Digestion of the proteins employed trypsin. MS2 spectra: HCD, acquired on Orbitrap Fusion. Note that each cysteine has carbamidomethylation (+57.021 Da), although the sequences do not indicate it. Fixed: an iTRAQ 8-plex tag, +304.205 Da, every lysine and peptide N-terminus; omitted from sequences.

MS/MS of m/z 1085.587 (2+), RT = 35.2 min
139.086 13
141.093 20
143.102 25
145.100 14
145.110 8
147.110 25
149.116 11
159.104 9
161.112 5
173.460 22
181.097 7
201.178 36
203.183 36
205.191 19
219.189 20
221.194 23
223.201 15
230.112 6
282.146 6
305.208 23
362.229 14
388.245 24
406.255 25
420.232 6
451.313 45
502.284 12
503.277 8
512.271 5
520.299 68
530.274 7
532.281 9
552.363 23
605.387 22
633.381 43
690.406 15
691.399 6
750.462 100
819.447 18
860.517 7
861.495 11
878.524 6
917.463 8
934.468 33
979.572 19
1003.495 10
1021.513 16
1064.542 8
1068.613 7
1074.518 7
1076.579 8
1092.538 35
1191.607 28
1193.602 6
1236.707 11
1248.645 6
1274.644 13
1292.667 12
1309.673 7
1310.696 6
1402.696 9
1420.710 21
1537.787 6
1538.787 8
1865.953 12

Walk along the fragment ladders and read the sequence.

Given a precursor m/z of 1085.587 and a charge of 2+, the neutral mass equals 2169.159 Da.

Beginning at water plus a proton (19.018), read the y ions from the C-terminus:
y1 451.313: +432.295 = K(+304.21)
y2 552.363: +101.050 = T
y4 750.462: +198.099 = possibly P + T
y5 878.524: +128.062 = Q
y6 979.572: +101.048 = T
y ion 1236.707: +257.135 = possibly A + W, or R + T
y ion 1537.787: +301.080 = a gap, not read here
From the last y ion up to MH+: 632.38 = a gap, not read here

b series, read from the N-terminus, starting from a proton (1.007):
b1 406.255: +405.248 = T with the terminal +304.21
b2 520.299: +114.044 = N
b3 633.381: +113.082 = L/I
b4 690.406: +57.025 = G
b5 819.447: +129.041 = E
b6 934.468: +115.021 = D
b7 1021.513: +87.045 = S
b8 1092.538: +71.025 = A
b9 1191.607: +99.069 = V
b10 1292.667: +101.060 = T
b11 1420.710: +128.043 = Q

From these steps alone: TNLGEDSAVTQ{198.099}TK. I and L are not distinguished.

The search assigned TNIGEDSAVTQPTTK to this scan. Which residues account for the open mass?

198.099 = PT (calculated 198.100)
Peptide mass: 2169.174 Da (calculated).

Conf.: very strong
Annotation: y1 (451.313); y2 (552.363); y4 (750.462); y5 (878.524); y6 (979.572); y9 (1236.707); y12 (1537.787); b1 (406.255); b2 (520.299); b3 (633.381); b4 (690.406); b5 (819.447); b6 (934.468); b7 (1021.513); b8 (1092.538); b9 (1191.607); b10 (1292.667); b11 (1420.710); y5-H2O (860.517); y5-NH3 (861.495); b2-H2O (502.284); b2-NH3 (503.277); b6-NH3 (917.463); b7-H2O (1003.495); b8-H2O (1074.518); b10-H2O (1274.644); b11-H2O (1402.696); a3 (605.387); a8 (1064.542); precursor-H2O++ (1076.579); TQ internal (230.112); cleaved tag (305.208); y12 M+1 (1538.787)